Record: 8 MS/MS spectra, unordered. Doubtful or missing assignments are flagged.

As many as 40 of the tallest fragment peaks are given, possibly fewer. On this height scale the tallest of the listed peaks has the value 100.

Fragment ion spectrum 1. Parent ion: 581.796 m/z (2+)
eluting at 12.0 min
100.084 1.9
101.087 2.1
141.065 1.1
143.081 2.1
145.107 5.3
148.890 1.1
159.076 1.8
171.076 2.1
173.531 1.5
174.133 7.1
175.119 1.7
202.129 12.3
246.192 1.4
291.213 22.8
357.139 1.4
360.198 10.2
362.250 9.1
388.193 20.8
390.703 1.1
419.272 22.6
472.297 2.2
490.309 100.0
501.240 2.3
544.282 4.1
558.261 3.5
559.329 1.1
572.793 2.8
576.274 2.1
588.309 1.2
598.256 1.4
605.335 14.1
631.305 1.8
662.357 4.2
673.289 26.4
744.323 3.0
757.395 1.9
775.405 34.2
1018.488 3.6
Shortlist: unidentified
Measured neutral mass: 1161.577 Da

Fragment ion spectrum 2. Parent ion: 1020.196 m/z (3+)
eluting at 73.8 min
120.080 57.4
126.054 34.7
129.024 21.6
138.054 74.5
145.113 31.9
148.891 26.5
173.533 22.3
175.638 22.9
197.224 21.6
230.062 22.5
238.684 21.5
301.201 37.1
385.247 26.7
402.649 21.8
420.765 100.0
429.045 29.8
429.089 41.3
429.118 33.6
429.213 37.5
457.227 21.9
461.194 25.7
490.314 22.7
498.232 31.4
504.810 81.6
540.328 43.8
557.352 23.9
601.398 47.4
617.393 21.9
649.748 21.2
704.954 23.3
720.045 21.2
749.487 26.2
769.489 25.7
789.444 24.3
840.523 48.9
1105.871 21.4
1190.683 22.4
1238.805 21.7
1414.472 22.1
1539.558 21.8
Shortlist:
1. (+144.10)-SPK(+144.10)PAAPAAPPFSSSSGVLGTGLC(+57.02)ELDR as its M+1 isotope | 60%
Measured neutral mass: 3057.566 Da (M+1 peak)
Ion assignments: {"120.080": "immonium F", "301.201": "b3++", "385.247": "b5++", "420.765": "b6++", "429.213": "int(PPFS)", "504.810": "b8++", "540.328": "b9++", "601.398": "b3", "769.489": "b5", "789.444": "b14-NH3++", "840.523": "b6"}

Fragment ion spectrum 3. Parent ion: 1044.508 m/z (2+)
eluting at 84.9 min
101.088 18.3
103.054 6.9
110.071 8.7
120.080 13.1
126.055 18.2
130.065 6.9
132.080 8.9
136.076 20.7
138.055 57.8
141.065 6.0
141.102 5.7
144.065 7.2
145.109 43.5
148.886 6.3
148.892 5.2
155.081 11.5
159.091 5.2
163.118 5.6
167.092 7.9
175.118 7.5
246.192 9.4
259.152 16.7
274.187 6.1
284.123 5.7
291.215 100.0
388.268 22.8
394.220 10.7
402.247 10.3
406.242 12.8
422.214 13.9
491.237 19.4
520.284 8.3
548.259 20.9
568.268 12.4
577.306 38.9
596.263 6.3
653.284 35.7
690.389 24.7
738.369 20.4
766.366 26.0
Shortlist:
1. (+144.10)-NYC(+71.04)GLPGEYWLGNDK(+144.10) | 90%
Backbone bonds with an ion: 10 of 14; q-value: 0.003; Measured neutral mass: 2087.001 Da
Ion assignments: {"136.076": "immonium Y", "145.109": "tag ion", "155.081": "int(PG)", "159.091": "immonium W", "259.152": "b1", "274.187": "y1-NH3", "284.123": "int(PGE)", "291.215": "y1", "394.220": "a2", "406.242": "y2", "422.214": "b2", "520.284": "y3", "568.268": "a3", "577.306": "y4", "596.263": "b3", "653.284": "b4", "690.389": "y5", "738.369": "y12-NH3++", "766.366": "b5"}

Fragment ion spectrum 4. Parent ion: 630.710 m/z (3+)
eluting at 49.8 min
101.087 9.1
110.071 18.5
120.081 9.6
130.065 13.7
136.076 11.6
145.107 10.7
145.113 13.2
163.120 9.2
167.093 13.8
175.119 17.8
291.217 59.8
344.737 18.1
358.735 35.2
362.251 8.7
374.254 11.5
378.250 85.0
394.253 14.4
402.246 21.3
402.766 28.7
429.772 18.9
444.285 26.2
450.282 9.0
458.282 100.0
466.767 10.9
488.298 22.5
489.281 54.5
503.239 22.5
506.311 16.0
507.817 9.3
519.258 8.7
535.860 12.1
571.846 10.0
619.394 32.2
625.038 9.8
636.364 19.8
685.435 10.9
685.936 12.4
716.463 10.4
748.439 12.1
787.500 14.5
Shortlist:
1. (+144.10)-K(+144.10)LE(+57.02)AQVQELQSK(+144.10) | 40%
Measured neutral mass: 1889.108 Da
Ion assignments: {"291.217": "y1", "358.735": "b3++", "378.250": "y2", "394.253": "b4++", "458.282": "b5++", "488.298": "y3-H2O", "489.281": "y3-NH3", "506.311": "y3", "507.817": "b6++", "571.846": "b7++", "619.394": "y4", "625.038": "precursor-NH3+++", "636.364": "b8++", "716.463": "b3", "748.439": "y5", "787.500": "b4"}

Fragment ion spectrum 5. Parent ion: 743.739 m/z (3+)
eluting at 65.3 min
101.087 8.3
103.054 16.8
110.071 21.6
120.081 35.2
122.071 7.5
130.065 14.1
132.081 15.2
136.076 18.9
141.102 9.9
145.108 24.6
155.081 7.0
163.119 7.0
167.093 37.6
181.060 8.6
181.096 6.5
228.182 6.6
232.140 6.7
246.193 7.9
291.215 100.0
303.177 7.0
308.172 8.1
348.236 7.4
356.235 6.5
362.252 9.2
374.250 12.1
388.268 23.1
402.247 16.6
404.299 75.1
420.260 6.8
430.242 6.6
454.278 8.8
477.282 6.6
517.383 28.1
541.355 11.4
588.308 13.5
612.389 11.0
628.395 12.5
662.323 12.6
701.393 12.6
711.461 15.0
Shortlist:
1. (+144.10)-SAVGELSEDSSNVVH(+57.02)LIK(+144.10) | 90%
Backbone bonds with an ion: 9 of 17; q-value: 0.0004; Measured neutral mass: 2228.195 Da
Ion assignments: {"110.071": "immonium H", "145.108": "tag ion", "232.140": "b1", "291.215": "y1", "303.177": "b2", "308.172": "int(H(+57.02)L)", "356.235": "y4++", "374.250": "a3", "402.247": "b3", "404.299": "y2", "517.383": "y3", "588.308": "b5", "701.393": "b6", "711.461": "y4"}

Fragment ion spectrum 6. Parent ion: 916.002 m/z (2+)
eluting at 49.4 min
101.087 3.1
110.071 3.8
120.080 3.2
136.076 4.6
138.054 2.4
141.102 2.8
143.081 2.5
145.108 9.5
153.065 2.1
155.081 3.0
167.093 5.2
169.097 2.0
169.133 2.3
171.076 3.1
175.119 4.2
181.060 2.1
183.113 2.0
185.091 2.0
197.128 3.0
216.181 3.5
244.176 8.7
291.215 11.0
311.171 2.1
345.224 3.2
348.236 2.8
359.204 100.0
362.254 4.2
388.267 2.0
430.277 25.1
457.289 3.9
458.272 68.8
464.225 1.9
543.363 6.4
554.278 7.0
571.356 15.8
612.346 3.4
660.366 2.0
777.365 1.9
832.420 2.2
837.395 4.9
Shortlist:
1. (+144.10)-VDVIPVNLPGEH(+57.02)GQR | 60%
Measured neutral mass: 1829.989 Da
Ion assignments: {"110.071": "immonium H", "145.108": "tag ion", "155.081": "int(PG)", "169.133": "int(PV-CO)", "175.119": "y1", "197.128": "int(PV)", "216.181": "a1", "244.176": "b1", "311.171": "int(PVN)", "359.204": "b2", "430.277": "a3", "458.272": "b3", "543.363": "a4", "554.278": "y4", "571.356": "b4", "837.395": "y7"}

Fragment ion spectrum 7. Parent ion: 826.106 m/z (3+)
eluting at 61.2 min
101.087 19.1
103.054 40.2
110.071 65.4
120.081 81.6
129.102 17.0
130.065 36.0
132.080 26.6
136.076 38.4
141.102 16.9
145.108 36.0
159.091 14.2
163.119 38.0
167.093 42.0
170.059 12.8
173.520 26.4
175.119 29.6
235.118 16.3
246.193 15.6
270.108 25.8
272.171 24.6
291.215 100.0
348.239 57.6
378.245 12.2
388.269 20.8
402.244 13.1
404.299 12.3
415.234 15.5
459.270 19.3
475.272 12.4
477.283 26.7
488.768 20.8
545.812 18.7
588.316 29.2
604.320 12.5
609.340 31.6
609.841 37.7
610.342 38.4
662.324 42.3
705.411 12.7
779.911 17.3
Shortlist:
1. (+144.10)-FFRPHFLQ(+0.98)APGDLTVQEGK(+144.10) | 65%
Measured neutral mass: 2475.296 Da
Ion assignments: {"110.071": "immonium H", "120.081": "immonium F", "291.215": "y1", "348.239": "y2", "415.234": "b5++", "459.270": "y3-H2O", "477.283": "y3", "488.768": "b6++", "588.316": "y4-NH3", "609.841": "b8++", "610.342": "b8++ 13C", "779.911": "b12++"}

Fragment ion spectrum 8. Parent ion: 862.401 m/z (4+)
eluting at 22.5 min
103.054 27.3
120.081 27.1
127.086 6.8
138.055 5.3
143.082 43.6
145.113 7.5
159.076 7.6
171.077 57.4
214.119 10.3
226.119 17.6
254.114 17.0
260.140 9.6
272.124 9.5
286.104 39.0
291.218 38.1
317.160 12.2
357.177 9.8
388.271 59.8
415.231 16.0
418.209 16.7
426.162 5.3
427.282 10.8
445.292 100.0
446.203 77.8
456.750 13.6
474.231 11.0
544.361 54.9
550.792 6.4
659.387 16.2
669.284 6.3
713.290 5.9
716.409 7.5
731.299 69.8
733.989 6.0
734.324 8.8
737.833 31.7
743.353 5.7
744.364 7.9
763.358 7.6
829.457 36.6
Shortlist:
1. (+144.10)-DGEP(+15.99)GDP(+15.99)GEDGK(+144.10)P(+15.99)GDTGPQGFP(+15.99)GTP(+15.99)GDVGPK(+144.10) | 35%
Measured neutral mass: 3445.575 Da
Ion assignments: {"120.081": "immonium F", "143.082": "int(P(+15.99)G-CO)", "159.076": "int(TG)", "171.077": "int(P(+15.99)G)", "226.119": "int(PQ)", "254.114": "int(P(+15.99)GT-H2O)", "260.140": "b1", "272.124": "int(P(+15.99)GT)", "286.104": "int(P(+15.99)GD)", "291.218": "y1", "317.160": "b2", "388.271": "y2", "415.231": "y7++", "418.209": "a3", "427.282": "y3-H2O", "445.292": "y3", "446.203": "b3", "456.750": "y8-H2O++", "544.361": "y4", "550.792": "y10++", "659.387": "y5", "713.290": "b6-H2O", "716.409": "y6", "731.299": "b6", "737.833": "b12++", "744.364": "int(P(+15.99)GEDGK(+144.10))", "829.457": "y7"}

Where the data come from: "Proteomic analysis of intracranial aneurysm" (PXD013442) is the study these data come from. Organism(s): Homo sapiens. The study examines the proteomic basis of intracranial aneurysm formation, rupture and subsequent cerebral vasospasm. Pooled brain vessel tissue and serum from three patient subgroups with intracranial aneurysm and a control group without cerebrovascular disorder were compared by iTRAQ labelling, with each run holding all four groups. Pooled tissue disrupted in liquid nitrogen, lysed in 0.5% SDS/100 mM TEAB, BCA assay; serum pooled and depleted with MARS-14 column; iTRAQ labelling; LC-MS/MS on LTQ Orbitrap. Experimental condition: material: brain vessel tissue; groups in itraq mix: control and three intracranial aneurysm subgroups (pooled). The sample was digested using trypsin. Measured on LTQ Orbitrap (HCD).